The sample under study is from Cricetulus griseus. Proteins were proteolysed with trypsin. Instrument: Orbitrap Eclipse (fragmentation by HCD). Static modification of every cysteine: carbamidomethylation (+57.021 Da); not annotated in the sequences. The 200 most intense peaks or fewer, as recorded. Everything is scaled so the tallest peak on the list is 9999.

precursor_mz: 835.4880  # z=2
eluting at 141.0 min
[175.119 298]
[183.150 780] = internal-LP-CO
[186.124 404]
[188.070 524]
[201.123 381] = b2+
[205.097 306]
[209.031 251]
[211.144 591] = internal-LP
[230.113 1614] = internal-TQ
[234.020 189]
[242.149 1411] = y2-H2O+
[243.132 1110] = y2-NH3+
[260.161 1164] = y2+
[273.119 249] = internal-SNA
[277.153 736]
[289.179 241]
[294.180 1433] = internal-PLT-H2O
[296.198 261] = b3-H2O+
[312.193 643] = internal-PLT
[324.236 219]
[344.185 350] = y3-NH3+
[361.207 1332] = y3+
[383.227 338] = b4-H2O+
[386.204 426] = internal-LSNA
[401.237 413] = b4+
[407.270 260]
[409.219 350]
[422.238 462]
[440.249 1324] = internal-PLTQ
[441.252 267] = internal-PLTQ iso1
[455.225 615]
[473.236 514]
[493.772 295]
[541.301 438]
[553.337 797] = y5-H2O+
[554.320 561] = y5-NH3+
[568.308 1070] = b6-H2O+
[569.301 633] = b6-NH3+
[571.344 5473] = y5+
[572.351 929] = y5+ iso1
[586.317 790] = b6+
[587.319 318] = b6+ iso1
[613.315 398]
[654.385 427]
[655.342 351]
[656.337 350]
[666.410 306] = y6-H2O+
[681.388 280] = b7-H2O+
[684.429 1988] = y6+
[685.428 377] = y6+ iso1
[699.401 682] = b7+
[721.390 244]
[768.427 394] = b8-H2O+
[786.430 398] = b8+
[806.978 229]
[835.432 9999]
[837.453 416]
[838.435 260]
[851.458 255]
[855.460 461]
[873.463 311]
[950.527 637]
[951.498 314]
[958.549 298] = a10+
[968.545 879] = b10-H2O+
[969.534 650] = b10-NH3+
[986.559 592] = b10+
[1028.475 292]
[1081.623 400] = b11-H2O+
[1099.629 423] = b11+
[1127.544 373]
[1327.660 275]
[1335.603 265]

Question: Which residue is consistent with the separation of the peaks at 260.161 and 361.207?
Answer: Taking the difference yields 101.046, in agreement with threonine (T), residue mass 101.048.

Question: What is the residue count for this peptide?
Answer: Residues: 16.

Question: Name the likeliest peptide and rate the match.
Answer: LSLSNAISTVLPLTQL (confidence 0.99)

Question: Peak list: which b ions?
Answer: b2, b4, b6, b7, b8, b10 and b11.

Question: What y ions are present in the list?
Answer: y2, y3, y5 and y6.

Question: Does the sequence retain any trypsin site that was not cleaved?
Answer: The peptide contains none.

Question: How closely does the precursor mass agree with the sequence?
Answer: Compared with the calculated m/z (835.4904), the error amounts to -2.8 ppm.